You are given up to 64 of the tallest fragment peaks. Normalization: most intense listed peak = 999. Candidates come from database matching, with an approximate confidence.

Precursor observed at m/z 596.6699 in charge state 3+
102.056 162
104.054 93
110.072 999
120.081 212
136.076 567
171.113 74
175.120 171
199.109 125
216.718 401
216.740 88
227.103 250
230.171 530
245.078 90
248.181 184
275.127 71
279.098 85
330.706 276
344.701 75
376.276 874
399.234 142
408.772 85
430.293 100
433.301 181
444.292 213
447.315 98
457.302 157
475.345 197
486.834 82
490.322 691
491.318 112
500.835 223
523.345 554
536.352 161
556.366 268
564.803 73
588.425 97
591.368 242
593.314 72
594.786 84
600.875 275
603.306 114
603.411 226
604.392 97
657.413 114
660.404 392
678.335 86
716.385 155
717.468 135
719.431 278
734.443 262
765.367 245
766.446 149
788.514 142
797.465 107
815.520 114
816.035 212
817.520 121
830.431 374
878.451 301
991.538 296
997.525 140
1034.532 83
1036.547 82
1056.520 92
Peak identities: 102.056 is E immonium | 104.054 is M immonium | 110.072 is H immonium | 120.081 is F immonium | 230.171 is cleaved tag | 330.706 is y3^2 | 376.276 is y1 | 399.234 is y4^2 | 523.345 is y2 | 564.803 is b8^2 | 660.404 is y3 | 678.335 is b4 | 765.367 is b5 | 797.465 is y4 | 878.451 is b6 | 991.538 is b7
Suggested sequence: [TMT6plex]-TSMESLIHHFK[TMT6plex] (99%)
Modified residues: a TMT 6/10/11-plex tag on the N-terminus and a TMT 6/10/11-plex tag on K11; Molecular formula: C75[13C]8H132N18[15N]2O21S; Calculated mass: 1786.9806 Da; Mass error: +4.1 ppm; Explained intensity: 39%; Cleavages seen: 7 of 10; Source protein: NADH dehydrogenase [ubiquinone] iron-sulfur protein 2, mitochondrial (Ndufs2, Q641Y2); Position in protein: 373-383; Organism: Rattus norvegicus; Neutral mass: 1786.988 Da; Stretches of unproven order: T1-E4

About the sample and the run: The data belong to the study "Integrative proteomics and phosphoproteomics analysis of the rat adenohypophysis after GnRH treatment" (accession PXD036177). The biological source of the sample is Rattus norvegicus. Sample details: material: adenohypophysis; multiplexed conditions: negative control and GnRH (gonadorelin) treated. Digestion of the proteins employed trypsin. Run on Q Exactive HF, fragmented with HCD.